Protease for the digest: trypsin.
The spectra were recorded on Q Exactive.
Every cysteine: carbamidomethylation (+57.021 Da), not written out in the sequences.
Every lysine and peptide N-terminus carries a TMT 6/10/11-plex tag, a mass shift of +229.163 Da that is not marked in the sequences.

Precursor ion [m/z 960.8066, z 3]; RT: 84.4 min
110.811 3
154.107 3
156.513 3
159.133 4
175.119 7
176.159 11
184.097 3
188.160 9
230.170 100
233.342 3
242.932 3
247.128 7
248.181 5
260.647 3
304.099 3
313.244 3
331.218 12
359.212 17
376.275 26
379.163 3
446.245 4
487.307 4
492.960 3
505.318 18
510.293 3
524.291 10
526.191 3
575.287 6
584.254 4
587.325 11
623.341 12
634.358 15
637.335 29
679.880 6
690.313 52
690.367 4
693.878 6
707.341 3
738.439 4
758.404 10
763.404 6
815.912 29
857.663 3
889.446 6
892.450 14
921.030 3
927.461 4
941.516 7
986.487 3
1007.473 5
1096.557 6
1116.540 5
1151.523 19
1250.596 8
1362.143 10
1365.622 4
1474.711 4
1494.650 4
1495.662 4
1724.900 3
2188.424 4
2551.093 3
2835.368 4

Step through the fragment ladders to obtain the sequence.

Given a precursor m/z of 960.8066 and a charge of 3+, the neutral mass equals 2879.398 Da.

Start at 19.018 (water plus a proton) and follow the y series from the C-terminus:
y1 376.275: +357.257 = K(+229.16)
y2 505.318: +129.043 = E
y3 634.358: +129.040 = E
y4 763.404: +129.046 = E
y5 892.450: +129.046 = E
y6 1007.473: +115.023 = D
y8 1151.523: +144.050 = a gap, perhaps G + S
y9 1250.596: +99.073 = V
y10 1365.622: +115.026 = D
y11 1494.650: +129.028 = E
MH+ exceeds the last y ion by 1385.76, corresponding to a stretch of undetermined residues

b series read N-terminus first; origin at a proton (1.007):
b1 359.212: +358.205 = E with the terminal +229.16
b2 446.245: +87.033 = S
b3 575.287: +129.042 = E
b4 690.313: +115.026 = D

From b 690.313, y 1494.650 and the neutral mass: 696.45 = a stretch of undetermined residues

What the steps support is ESED[696.45 Da]EDV[144.050 Da]DEEEEK; they leave the rest open.

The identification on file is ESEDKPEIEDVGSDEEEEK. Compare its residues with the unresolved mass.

696.45: K[TMT6plex]PEI, 696.437 by calculation
144.050: GS, 144.053 by calculation
Calculated mass 2879.402 Da; observed 2879.398 Da.

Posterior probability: 0.99
Peaks accounted for:
intact tag 230.170
a1 331.218
b1 359.212
y1 376.275
b2 446.245
y2-H2O 487.307
y2 505.318
b5²⁺ 524.291
b3 575.287
PEIED internal 584.254
y3 634.358
b7²⁺ 637.335
b4 690.313
b8²⁺ 693.878
b9²⁺ 758.404
y4 763.404
b10²⁺ 815.912
y5 892.450
y6 1007.473
y8 1151.523
y9 1250.596
y10 1365.622
y11 1494.650
y11 13C 1495.662